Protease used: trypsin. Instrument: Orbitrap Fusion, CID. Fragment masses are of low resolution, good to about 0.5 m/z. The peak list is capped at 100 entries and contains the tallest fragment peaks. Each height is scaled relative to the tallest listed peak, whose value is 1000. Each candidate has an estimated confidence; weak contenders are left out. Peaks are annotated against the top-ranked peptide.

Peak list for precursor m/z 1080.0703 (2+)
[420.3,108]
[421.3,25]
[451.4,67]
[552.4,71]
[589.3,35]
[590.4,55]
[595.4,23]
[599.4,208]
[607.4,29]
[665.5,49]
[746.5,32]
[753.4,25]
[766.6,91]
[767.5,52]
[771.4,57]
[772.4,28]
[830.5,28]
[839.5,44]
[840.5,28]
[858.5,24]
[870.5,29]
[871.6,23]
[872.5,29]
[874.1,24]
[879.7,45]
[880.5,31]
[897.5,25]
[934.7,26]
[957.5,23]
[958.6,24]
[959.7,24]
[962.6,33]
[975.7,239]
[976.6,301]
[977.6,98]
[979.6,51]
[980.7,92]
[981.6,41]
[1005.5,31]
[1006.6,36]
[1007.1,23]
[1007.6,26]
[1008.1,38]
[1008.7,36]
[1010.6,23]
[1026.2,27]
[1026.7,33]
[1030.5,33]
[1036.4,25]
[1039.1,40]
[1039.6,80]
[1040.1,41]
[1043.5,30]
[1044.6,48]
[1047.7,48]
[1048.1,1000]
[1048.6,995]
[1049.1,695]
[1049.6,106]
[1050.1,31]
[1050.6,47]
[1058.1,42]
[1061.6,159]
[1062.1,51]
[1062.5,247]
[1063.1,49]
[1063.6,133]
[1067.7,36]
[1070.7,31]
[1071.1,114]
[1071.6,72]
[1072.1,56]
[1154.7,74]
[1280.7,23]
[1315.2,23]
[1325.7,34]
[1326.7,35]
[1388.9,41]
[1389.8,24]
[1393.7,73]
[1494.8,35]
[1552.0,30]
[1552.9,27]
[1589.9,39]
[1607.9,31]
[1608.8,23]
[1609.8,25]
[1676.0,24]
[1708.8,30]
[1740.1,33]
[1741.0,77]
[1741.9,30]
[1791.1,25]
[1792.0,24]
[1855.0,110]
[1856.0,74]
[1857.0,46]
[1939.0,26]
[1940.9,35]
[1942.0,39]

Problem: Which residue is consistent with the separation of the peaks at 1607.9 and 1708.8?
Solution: Spacing 100.9 -> threonine (T), residue mass 101.0.

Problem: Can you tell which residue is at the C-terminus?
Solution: That is lysine (K).

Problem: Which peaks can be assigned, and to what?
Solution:
m/z 420.3: b1
m/z 421.3: b1 isotope
m/z 451.4: y1
m/z 552.4: y2
m/z 590.4: b3-18
m/z 665.5: y3
m/z 753.4: b4-18
m/z 766.6: y4
m/z 767.5: y4 isotope
m/z 771.4: b4
m/z 772.4: b4 isotope
m/z 830.5: a5
m/z 858.5: b5
m/z 870.5: y13^2
m/z 879.7: y5
m/z 880.5: y5 isotope
m/z 962.6: y6-18
m/z 980.7: y6
m/z 981.6: y6 isotope
m/z 1005.5: b6
m/z 1067.7: y7
m/z 1071.1: p-18^2
m/z 1154.7: y8
m/z 1280.7: b9
m/z 1388.9: y10
m/z 1389.8: y10 isotope
m/z 1393.7: b10
m/z 1494.8: b11
m/z 1552.0: y11
m/z 1552.9: y11 isotope
m/z 1589.9: b12-18
m/z 1607.9: b12
m/z 1608.8: b12 isotope
m/z 1708.8: b13

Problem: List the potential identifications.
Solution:
#1 [+304.2054]-DSTYSM[+15.9949]SSTLTLTK[+304.2054]	99%